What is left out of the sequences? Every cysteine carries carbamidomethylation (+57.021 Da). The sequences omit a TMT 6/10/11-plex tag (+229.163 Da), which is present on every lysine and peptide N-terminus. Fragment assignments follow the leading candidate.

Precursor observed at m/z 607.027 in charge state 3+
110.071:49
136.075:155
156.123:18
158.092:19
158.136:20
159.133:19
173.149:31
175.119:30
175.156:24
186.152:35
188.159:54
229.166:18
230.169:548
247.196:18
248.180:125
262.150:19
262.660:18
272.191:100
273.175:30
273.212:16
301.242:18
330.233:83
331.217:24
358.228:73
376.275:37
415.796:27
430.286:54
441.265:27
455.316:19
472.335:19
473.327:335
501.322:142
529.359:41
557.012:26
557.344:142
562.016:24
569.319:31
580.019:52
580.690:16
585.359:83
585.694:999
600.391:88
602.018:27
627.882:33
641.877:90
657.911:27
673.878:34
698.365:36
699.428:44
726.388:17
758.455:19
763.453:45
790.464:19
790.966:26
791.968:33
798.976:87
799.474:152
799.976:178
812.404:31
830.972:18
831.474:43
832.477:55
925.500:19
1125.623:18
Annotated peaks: 376.28 (y1 +K) | 473.33 (y2 +P) | 415.80 (y3++ +K) | 472.34 (y4++ +L) | 529.36 (y5++ +N) | 657.91 (y7++ +QE) | 358.23 (b1 +Q) | 673.88 (b7++) | 455.32 (y2-H2O) | 441.27 (b2-CH4SO) | 569.32 (b3-CH4SO) | 698.37 (b4-CH4SO) | 812.40 (b5-CH4SO) | 330.23 (a1) | 585.69 (precursor-CH4SO+++) | 230.17 (cleaved tag)
Proposed peptide: QM[Oxidation]QENLKPK (0.99)
Explained intensity: 50%; Bonds covered: 7 of 8; Source protein: Protein-tyrosine kinase 2-beta (Ptk2b, Q9QVP9); Residues whose order the peaks leave open: Q3-E4

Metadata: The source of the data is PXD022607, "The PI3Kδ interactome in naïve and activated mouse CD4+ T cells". Organism(s): Mus musculus. Sample conditions: material: CD4+ T cell blasts; extract: streptavidin affinity purification; mixed: p110δ-AviTag vs control pull-down, unstimulated vs TCR-stimulated. Protease: trypsin. Note that the data were acquired on Q Exactive Plus with HCD fragmentation.